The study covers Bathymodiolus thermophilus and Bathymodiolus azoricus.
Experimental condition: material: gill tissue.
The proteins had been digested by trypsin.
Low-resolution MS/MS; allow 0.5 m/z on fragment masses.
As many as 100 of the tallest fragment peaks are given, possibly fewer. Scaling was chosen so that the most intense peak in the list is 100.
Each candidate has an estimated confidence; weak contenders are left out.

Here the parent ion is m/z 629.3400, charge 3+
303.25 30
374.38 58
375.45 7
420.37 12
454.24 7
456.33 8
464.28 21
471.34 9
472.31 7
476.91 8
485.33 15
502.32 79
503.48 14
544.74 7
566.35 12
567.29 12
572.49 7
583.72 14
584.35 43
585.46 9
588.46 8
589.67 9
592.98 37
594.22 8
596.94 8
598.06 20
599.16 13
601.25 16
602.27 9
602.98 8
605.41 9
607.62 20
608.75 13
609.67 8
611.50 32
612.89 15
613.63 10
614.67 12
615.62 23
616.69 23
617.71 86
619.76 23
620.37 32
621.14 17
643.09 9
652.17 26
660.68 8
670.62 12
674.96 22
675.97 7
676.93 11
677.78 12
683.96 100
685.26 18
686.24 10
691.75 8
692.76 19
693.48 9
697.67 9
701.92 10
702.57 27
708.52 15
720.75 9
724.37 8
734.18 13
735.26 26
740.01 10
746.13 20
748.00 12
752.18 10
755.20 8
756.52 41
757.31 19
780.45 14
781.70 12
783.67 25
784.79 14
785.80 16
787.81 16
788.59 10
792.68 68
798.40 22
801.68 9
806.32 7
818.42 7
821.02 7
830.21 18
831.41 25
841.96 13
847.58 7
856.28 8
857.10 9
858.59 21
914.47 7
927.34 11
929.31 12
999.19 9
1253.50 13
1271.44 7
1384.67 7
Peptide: QGATLITLEQESIQAQR
Probability: 99%
Mods: none; Precursor mass error: +4.1 ppm; Intensity explained: 37%; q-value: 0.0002; Neutral mass: 1884.998 Da; Order taken from the database: Q1-L5, T7-L8, S12-I13, Q16-R17
Assignments:
303.25 y2
374.38 y3
502.32 y4
702.57 y6
831.41 y7
544.74 y9(2+)
652.17 y11(2+)
708.52 y12(2+)
471.34 b5
584.35 b6
798.40 b8
464.28 b9(2+)
592.98 b11(2+)
1384.67 b13
792.68 b15(2+)
485.33 y4-NH3
454.24 b5-NH3
566.35 b6-H2O
683.96 b13-H2O(2+)
847.58 b16-H2O(2+)
375.45 y3 isotope
503.48 y4 isotope
585.46 b6 isotope